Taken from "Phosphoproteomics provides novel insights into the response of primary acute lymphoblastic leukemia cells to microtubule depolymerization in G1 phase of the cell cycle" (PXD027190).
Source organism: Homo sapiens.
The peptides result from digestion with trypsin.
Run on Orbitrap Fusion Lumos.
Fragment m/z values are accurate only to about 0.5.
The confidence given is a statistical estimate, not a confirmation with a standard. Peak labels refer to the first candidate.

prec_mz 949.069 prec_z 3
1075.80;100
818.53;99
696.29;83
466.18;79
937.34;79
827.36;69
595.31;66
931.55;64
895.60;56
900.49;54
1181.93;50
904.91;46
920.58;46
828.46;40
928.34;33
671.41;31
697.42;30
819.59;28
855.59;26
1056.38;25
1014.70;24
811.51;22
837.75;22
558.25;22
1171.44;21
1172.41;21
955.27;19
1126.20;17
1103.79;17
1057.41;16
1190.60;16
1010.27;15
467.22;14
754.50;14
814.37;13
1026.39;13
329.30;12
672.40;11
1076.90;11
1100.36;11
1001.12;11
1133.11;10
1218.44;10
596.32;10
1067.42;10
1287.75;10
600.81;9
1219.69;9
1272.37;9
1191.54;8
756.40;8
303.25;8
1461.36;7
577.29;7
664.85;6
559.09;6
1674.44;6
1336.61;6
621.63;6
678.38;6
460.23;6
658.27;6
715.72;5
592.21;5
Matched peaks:
- y2 +QR, 303.25
- y3 +Y, 466.18
- y4 +E, 595.31
- y5 +T, 696.29
- y6 +M, 827.36
- y8 +TQ, 1056.38
- y9 +D, 1171.44
- y12^2 +S[+79.9663]C[+57.0215]E, 814.37
- y16^2, 1014.70
- b1 +[+229.1629]-V, 329.30
- b3 +TQ, 558.25
- b4 +L, 671.41
- b5 +M[+15.9949], 818.53
- b6^2 +T, 460.23
- b12^2, 837.75
- b13^2 +D, 895.60
- b15^2 +TQ, 1010.27
- b16^2 +M, 1075.80
- b17^2 +T, 1126.20
- b19^2 +EY, 1272.37
- y4-H2O, 577.29
- y5-H2O, 678.38
- b15-H2O^2, 1001.12
- b16-H3PO4^2, 1026.39
- y7-H2O or b14-H2O^2, 937.34
- b18^2 or a9, 1190.60
- y3 iso1, 467.22
- b3 iso1, 559.09
- y4 iso1, 596.32
- b4 iso1, 672.40
- y5 iso1, 697.42
- b5 iso1, 819.59
- y6 iso1, 828.46
- y8 iso1, 1057.41
Rank 1: [+229.1629]-VTQLM[+15.9949]TPSDS[+79.9663]C[+57.0215]EDTQMTEYQR
Assignment confidence: 60%
Alternatives: [+229.1629]-VTQLM[+15.9949]TPS[+79.9663]DSC[+57.0215]EDTQMTEYQR, probability 25%; [+229.1629]-VTQLM[+15.9949]T[+79.9663]PSDSC[+57.0215]EDTQMTEYQR, probability 10%
Too few site-determining ions to place the modification firmly.
Protein: Transcription factor HIVEP2 (HIVEP2, P31629)
Position in protein: 1980-2000
Protein's organism: Homo sapiens
Precursor neutral mass: 2844.185 Da